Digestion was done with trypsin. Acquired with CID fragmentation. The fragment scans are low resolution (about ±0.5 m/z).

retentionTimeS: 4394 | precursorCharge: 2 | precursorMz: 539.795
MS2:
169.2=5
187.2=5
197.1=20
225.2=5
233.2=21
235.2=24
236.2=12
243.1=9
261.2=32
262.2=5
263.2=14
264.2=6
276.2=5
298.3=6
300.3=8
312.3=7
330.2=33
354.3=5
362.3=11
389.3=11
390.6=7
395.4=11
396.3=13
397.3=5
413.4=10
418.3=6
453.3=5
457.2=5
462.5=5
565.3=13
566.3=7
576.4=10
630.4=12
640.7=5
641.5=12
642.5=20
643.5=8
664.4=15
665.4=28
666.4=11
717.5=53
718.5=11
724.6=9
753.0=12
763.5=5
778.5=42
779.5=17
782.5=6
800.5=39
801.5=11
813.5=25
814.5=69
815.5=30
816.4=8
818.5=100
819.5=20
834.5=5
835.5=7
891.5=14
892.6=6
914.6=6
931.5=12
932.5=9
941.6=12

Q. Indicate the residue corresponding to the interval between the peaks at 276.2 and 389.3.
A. Gap 113.1: leucine or isoleucine (L/I), residue mass 113.1.

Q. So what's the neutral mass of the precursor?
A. Multiplying (m/z − 1.00728) by 2 gives a neutral mass of 1077.575 Da.

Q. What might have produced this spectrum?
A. M[Oxidation]LTSLQLEK
Posterior probability: 99%

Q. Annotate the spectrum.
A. 276.2 = y2; 389.3 = y3; 630.4 = y5; 717.5 = y6; 818.5 = y7; 931.5 = y8; 261.2 = b2; 362.3 = b3; 243.1 = b2-H2O; 233.2 = a2; 718.5 = y6 iso1; 819.5 = y7 iso1

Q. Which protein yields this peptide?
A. MurD protein (murD, Q6MRM3, Bdellovibrio bacteriovorus), residues 227 to 235.

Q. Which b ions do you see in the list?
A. b2 and b3.